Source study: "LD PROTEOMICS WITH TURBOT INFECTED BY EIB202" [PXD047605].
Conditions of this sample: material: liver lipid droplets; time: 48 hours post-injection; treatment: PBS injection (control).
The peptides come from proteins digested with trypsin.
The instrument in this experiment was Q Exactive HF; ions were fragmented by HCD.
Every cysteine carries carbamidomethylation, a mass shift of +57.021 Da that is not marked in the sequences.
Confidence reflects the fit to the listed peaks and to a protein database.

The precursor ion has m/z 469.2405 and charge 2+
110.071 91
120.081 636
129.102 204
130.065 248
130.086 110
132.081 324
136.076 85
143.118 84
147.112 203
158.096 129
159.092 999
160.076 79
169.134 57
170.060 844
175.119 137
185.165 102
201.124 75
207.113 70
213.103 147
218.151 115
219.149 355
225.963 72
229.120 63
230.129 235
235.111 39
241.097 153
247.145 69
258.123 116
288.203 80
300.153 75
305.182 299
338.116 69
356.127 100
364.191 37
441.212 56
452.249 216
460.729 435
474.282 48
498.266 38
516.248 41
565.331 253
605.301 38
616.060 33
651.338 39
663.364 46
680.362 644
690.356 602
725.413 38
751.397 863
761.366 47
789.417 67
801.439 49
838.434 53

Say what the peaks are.
- 147.112: y_1 +K
- 218.151: y_2 +A
- 305.182: y_3 +S
- 452.249: y_4 +F
- 565.331: y_5 +L
- 680.362: y_6 +D
- 751.397: y_7 +A
- 258.123: b_2 +WA
- 129.102: y_1-H2O
- 130.086: y_1-NH3
- 201.124: y_2-NH3
- 230.129: a_2
- 460.729: prec-NH3(2+)
- 229.120: internal DL
- 300.153: internal ADL
- 120.081: immonium F
- 159.092: immonium W

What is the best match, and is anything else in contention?
- WADLFSAK	firm

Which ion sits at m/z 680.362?
m/z 680.362 is labelled y_6, which refers to the last 6 residues (DLFSAK), charge 1+.

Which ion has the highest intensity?
At m/z 159.092 the ion is immonium W, which denotes the immonium ion of tryptophan.